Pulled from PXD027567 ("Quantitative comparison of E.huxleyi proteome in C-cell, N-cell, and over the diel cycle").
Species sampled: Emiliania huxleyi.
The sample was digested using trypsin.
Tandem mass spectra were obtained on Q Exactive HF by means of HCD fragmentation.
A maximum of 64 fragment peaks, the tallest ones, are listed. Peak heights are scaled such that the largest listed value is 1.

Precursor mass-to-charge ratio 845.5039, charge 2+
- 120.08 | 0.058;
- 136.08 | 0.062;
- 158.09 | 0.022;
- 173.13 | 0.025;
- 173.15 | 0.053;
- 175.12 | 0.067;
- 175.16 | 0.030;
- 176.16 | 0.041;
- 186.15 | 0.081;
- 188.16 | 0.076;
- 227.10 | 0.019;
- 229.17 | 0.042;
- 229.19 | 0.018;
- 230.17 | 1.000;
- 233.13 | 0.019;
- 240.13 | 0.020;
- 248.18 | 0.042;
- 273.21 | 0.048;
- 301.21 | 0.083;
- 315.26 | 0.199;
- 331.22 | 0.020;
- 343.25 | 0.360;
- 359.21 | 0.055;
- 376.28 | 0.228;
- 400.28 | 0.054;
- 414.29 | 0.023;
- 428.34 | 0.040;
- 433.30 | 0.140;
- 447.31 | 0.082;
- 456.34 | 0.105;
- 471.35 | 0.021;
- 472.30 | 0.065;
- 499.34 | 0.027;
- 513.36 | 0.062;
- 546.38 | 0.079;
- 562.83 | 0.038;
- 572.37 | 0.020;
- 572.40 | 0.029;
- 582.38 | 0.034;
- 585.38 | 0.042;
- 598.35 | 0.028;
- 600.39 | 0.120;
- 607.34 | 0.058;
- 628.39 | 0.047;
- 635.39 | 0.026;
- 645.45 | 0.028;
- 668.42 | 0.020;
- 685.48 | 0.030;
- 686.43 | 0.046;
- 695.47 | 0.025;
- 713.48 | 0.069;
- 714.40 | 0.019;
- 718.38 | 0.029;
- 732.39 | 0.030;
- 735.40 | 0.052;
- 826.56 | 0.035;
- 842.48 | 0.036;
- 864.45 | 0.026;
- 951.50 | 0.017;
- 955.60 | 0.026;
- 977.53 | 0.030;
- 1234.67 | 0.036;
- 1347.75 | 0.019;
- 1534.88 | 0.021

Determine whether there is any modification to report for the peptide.
Yes, the peptide is modified: a TMT 6/10/11-plex tag on the N-terminus, carbamidomethylation on C9 and a TMT 6/10/11-plex tag on K11.

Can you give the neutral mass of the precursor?
By the relation M = (m/z − 1.00728) × 2, M is 1688.993 Da.

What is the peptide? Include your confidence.
#1 [TMT6plex]-LIGSLLEQC[Carbamidomethyl]AK[TMT6plex] (very high)

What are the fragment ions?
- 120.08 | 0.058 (?);
- 136.08 | 0.062 (?);
- 158.09 | 0.022 (?);
- 173.13 | 0.025 (?);
- 173.15 | 0.053 (?);
- 175.12 | 0.067 (?);
- 175.16 | 0.030 (?);
- 176.16 | 0.041 (?);
- 186.15 | 0.081 (?);
- 188.16 | 0.076 (?);
- 227.10 | 0.019 (?);
- 229.17 | 0.042 (?);
- 229.19 | 0.018 (?);
- 230.17 | 1.000 (tag ion);
- 233.13 | 0.019 (?);
- 240.13 | 0.020 (?);
- 248.18 | 0.042 (?);
- 273.21 | 0.048 (?);
- 301.21 | 0.083 (?);
- 315.26 | 0.199 (a1);
- 331.22 | 0.020 (?);
- 343.25 | 0.360 (b1);
- 359.21 | 0.055 (?);
- 376.28 | 0.228 (y1);
- 400.28 | 0.054 (?);
- 414.29 | 0.023 (?);
- 428.34 | 0.040 (a2);
- 433.30 | 0.140 (?);
- 447.31 | 0.082 (y2);
- 456.34 | 0.105 (b2);
- 471.35 | 0.021 (?);
- 472.30 | 0.065 (?);
- 499.34 | 0.027 (?);
- 513.36 | 0.062 (b3);
- 546.38 | 0.079 (?);
- 562.83 | 0.038 (?);
- 572.37 | 0.020 (?);
- 572.40 | 0.029 (a4);
- 582.38 | 0.034 (b4-H2O);
- 585.38 | 0.042 (?);
- 598.35 | 0.028 (?);
- 600.39 | 0.120 (b4);
- 607.34 | 0.058 (y3);
- 628.39 | 0.047 (?);
- 635.39 | 0.026 (?);
- 645.45 | 0.028 (?);
- 668.42 | 0.020 (?);
- 685.48 | 0.030 (a5);
- 686.43 | 0.046 (?);
- 695.47 | 0.025 (b5-H2O);
- 713.48 | 0.069 (b5);
- 714.40 | 0.019 (?);
- 718.38 | 0.029 (y4-NH3);
- 732.39 | 0.030 (?);
- 735.40 | 0.052 (y4);
- 826.56 | 0.035 (b6);
- 842.48 | 0.036 (?);
- 864.45 | 0.026 (y5);
- 951.50 | 0.017 (?);
- 955.60 | 0.026 (b7);
- 977.53 | 0.030 (y6);
- 1234.67 | 0.036 (y9);
- 1347.75 | 0.019 (y10);
- 1534.88 | 0.021 (?)